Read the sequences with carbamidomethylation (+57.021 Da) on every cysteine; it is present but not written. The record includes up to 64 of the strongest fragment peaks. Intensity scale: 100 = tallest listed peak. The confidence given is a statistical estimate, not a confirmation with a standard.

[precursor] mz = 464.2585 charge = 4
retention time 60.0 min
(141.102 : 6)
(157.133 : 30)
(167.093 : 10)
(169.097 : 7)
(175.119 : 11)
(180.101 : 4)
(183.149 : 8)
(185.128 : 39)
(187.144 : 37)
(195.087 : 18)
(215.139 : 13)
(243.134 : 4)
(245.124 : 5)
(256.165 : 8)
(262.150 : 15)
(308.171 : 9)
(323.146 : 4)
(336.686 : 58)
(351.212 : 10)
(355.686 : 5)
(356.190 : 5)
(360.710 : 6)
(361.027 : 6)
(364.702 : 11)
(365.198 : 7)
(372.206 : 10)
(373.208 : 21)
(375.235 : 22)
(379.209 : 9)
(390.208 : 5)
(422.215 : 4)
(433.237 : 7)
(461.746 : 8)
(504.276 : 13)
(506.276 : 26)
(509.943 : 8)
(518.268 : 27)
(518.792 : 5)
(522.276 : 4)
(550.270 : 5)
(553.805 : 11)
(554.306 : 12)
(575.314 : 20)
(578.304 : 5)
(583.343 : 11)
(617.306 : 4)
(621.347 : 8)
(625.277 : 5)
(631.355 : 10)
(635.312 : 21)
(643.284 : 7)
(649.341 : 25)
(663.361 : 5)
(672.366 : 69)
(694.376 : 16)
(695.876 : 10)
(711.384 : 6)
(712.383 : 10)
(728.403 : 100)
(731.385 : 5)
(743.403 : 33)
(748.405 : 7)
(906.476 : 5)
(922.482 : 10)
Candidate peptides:
* VNIHGGAVAIGHPIGASGAR (confident)
Mods: none | Matched intensity: 34% | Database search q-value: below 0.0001
Annotation: 175.119 is y1, 308.171 is internal IHG, 323.146 is internal HGGA, 356.190 is y8-NH3²⁺, 364.702 is y8²⁺, 379.209 is internal AIGH, 390.208 is y4, 422.215 is internal NIHG, 433.237 is y9²⁺, 461.746 is y10²⁺, 509.943 is y17³⁺, 518.268 is y6, 553.805 is y12²⁺, 554.306 is y12²⁺+i, 578.304 is b6, 621.347 is a7, 631.355 is y7, 649.341 is b7, 695.876 is y16²⁺, 711.384 is y8-NH3, 728.403 is y8, 731.385 is b8-NH3, 748.405 is b8, 922.482 is y10

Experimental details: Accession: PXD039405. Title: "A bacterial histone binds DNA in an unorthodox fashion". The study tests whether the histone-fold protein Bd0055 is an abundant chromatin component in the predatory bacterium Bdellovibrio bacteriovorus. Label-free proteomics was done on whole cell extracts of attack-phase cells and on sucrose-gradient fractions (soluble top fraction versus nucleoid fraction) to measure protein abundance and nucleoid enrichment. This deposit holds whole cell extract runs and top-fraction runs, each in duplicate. The sample: organism: Bdellovibrio bacteriovorus; material: cells; extract: whole cell extract; method: Q Exactive, HCD, 120 min gradient. The peptides result from digestion with trypsin. The data were collected using HCD fragmentation.